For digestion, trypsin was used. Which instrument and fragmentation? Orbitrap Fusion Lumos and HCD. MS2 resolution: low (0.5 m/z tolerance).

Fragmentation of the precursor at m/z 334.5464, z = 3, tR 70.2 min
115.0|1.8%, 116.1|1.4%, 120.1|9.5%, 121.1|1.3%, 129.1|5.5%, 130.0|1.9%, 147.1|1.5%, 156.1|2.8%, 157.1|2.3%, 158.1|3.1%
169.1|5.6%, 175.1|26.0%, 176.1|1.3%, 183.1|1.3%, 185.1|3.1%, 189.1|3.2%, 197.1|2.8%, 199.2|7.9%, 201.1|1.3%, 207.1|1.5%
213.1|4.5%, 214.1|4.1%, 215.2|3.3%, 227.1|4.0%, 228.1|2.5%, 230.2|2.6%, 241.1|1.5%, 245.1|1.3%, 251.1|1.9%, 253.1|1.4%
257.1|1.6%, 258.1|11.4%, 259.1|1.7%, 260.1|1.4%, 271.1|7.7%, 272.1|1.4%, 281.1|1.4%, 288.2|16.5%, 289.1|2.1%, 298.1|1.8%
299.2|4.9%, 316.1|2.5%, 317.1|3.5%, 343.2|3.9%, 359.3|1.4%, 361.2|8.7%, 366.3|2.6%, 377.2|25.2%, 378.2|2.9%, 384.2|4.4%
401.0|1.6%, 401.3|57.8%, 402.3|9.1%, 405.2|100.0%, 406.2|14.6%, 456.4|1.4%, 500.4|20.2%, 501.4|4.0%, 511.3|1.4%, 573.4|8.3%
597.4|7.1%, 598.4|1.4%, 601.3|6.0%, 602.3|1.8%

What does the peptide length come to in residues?
Residue count: 8.

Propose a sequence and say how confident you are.
RTFPVLLR
Confidence: almost certain
Competing matches: n/a

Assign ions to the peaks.
imm(F) (120.1), a1 (129.1), y1-NH3 (158.1), y1 (175.1), a2 (230.2), b2 (258.1), y2-NH3 (271.1), y2 (288.2), y5^2 (299.2), a3 (377.2), y3-NH3 (384.2), y3 (401.3), y3 iso1 (402.3), b3 (405.2), b3 iso1 (406.2), y4 (500.4), y4 iso1 (501.4), a5 (573.4), y5 (597.4), y5 iso1 (598.4), b5 (601.3), b5 iso1 (602.3)